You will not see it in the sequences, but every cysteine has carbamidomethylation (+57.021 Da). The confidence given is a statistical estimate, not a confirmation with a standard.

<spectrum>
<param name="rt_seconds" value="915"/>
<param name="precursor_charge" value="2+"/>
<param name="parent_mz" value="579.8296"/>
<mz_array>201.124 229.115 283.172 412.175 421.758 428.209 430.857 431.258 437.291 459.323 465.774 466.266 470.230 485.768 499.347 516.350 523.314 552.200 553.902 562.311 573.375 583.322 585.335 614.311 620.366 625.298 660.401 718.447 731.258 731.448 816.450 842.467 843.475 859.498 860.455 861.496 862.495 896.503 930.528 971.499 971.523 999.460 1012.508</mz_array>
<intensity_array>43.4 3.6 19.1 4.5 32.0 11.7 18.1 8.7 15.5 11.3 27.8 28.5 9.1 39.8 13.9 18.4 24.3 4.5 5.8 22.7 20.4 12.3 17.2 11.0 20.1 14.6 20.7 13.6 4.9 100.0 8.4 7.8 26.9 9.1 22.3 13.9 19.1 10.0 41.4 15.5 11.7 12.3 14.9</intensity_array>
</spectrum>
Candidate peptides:
  DLAQASGGAIKK, probability 99%
Modified residues: none
Chemical formula: C49H87N15O17
Calculated monoisotopic mass: 1157.6404 Da
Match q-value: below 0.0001
Assigned peaks: 731.448 -> y8, 201.124 -> a2, 930.528 -> y10, 465.774 -> y10++, 660.401 -> y7, 573.375 -> y6, 516.350 -> y5, 625.298 -> b7-H2O, 428.209 -> b4, 459.323 -> y4, 859.498 -> y9, 842.467 -> y9-NH3, 229.115 -> b2

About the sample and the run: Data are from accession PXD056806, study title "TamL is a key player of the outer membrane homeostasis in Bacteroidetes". The sample derives from Flavobacterium johnsoniae. Recorded for this sample: medium: CYE medium. Protease used: trypsin. Spectra were acquired on timsTOF Pro.